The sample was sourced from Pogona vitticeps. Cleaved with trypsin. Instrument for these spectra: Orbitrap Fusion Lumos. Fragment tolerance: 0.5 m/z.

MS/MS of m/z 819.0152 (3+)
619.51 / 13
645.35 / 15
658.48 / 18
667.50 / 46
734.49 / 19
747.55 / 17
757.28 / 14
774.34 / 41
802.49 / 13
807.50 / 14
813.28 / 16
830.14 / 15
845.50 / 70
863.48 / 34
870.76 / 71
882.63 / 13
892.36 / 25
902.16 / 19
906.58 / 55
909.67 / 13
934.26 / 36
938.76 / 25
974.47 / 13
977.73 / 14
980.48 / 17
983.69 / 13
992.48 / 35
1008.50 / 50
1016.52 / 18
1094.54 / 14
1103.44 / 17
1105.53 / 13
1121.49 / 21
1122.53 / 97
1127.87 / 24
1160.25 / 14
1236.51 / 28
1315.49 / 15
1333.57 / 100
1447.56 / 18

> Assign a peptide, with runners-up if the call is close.
1) RASVC(cam)AEAYNPDEEEDDIESR (99%)

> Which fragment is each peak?
* 645.35 = b6
* 658.48 = y11-H2O 2+
* 667.50 = y11 2+
* 734.49 = y6
* 757.28 = b7-NH3
* 774.34 = b7
* 813.28 = precursor-H2O 3+
* 845.50 = b8
* 863.48 = y7
* 974.47 = y8-H2O
* 980.48 = a9
* 992.48 = y8
* 1008.50 = b9
* 1103.44 = y9-H2O
* 1105.53 = y19-H2O 2+ or b10-NH3
* 1121.49 = y9
* 1122.53 = b10
* 1236.51 = y10
* 1333.57 = y11
* 1447.56 = y12

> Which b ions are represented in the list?
b6, b7, b8, b9 and b10.

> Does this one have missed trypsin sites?
missed=1; after R1.